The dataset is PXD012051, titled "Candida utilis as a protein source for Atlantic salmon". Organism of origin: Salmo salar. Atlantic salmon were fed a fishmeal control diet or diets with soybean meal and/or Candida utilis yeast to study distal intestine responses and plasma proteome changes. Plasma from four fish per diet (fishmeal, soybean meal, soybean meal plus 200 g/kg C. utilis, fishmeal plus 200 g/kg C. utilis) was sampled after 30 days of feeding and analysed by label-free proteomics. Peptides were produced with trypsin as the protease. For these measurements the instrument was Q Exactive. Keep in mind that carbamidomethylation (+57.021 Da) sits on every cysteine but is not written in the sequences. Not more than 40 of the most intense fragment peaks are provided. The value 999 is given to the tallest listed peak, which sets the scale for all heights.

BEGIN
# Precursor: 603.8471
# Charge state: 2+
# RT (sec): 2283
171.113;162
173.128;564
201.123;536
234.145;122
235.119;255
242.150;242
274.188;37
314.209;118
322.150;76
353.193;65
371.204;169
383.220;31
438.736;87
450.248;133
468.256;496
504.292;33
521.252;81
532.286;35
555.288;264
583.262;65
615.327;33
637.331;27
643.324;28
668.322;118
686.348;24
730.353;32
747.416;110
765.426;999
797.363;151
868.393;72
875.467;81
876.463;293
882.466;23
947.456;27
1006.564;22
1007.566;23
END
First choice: SLIQPISPHSK
Confidence: 99%
Modified residues: none | Molecular formula: C54H91N15O16 | Calculated mass: 1205.6768 Da | Error: +2.3 ppm | Intensity explained: 84% | Bond coverage: 7 of 10 | Protein match: Alpha-2-macroglobulin isoform X1 (LOC106612536, A0ABM3FAW8) | Position in protein: 459-469 | Species: Salmo salar | Precursor neutral mass: 1205.680 Da | Specificity: one end was not made by the enzyme | Order not fixed by the main ion series: S1-L2, P5-I6, S10-K11
What each peak is:
234.145: y2
371.204: y3
468.256: y4
555.288: y5
765.426: y7
383.220: y7^2+
1006.564: y9
201.123: b2
314.209: b3
353.193: y3-18
450.248: y4-18
747.416: y7-18
875.467: y8-18
876.463: y8-17
438.736: y8-17^2+
173.128: a2
235.119: internal-PH
242.150: internal-IQ
322.150: internal-SPH
532.286: internal-PISPH
1007.566: y9 M+1